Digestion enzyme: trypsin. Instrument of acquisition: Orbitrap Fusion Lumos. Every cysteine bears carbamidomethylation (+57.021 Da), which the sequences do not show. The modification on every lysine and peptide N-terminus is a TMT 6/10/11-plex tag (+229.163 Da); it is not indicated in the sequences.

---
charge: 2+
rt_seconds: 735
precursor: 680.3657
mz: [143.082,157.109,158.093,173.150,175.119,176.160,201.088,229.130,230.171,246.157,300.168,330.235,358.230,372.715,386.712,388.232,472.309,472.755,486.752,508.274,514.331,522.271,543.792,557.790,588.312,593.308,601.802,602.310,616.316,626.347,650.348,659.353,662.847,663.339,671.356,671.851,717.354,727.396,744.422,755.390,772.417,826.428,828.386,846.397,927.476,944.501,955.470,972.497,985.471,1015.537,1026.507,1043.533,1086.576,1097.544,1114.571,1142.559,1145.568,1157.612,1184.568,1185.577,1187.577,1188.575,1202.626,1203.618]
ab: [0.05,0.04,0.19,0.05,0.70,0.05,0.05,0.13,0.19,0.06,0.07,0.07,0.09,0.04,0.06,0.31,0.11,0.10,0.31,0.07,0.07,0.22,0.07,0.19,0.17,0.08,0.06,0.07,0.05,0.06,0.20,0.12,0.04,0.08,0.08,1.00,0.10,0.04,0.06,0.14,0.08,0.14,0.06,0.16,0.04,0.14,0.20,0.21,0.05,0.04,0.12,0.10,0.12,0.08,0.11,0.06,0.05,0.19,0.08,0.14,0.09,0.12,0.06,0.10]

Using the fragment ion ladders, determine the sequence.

The neutral mass calculated from the precursor m/z 680.3657 and charge 2+ is 1358.717 Da.

y series from the C-terminal end, starting value H2O + H+ (19.018):
y1 175.119: +156.101 = R
y2 246.157: +71.038 = A
y4 388.232: +142.075 = possibly A + A
y6 588.312: +200.080 = a gap that could be A + E
y7 717.354: +129.042 = E
y8 846.397: +129.043 = E
From the last y ion to the intact peptide (MH+): 513.33 = a gap that could be Q + R, after taking off the terminal +229.16

b ladder from the N-terminus, baseline proton = 1.007:
b1 358.230: +357.223 = Q with the terminal +229.16
b2 514.331: +156.101 = R
b4 772.417: +258.086 = possibly E + E
b6 972.497: +200.080 = a gap that could be A + E
b7 1043.533: +71.036 = A
b8 1114.571: +71.038 = A
From the final b ion to the full peptide (MH+, water subtracted): 227.14 = a gap that could be A + R, or L/I + N, or Q + V

Reading, N- to C-terminus: QREE(200.080 Da)AAAR (unresolved stretches are given as masses).

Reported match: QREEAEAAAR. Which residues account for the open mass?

200.080: AE, 200.080 by calculation
Its calculated mass is 1358.711 Da, and the precursor gives 1358.717.

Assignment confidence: 0.99
Peak identities: 175.119 -> y1, 246.157 -> y2, 388.232 -> y4, 588.312 -> y6, 717.354 -> y7, 846.397 -> y8, 358.230 -> b1, 514.331 -> b2, 772.417 -> b4, 972.497 -> b6, 486.752 -> b6++, 1043.533 -> b7, 522.271 -> b7++, 1114.571 -> b8, 557.790 -> b8++, 593.308 -> b9++, 157.109 -> y1-H2O, 158.093 -> y1-NH3, 229.130 -> y2-NH3, 300.168 -> y3-NH3, 828.386 -> y8-H2O, 985.471 -> y9-NH3, 626.347 -> b3-NH3, 755.390 -> b4-NH3, 826.428 -> b5-NH3, 955.470 -> b6-NH3, 1026.507 -> b7-NH3, 1097.544 -> b8-NH3, 330.235 -> a1, 744.422 -> a4, 944.501 -> a6, 1015.537 -> a7, 1086.576 -> a8, 671.356 -> p-H2O++, 671.851 -> p-NH3++, 143.082 -> int(AA), 201.088 -> int(EA), 230.171 -> tag ion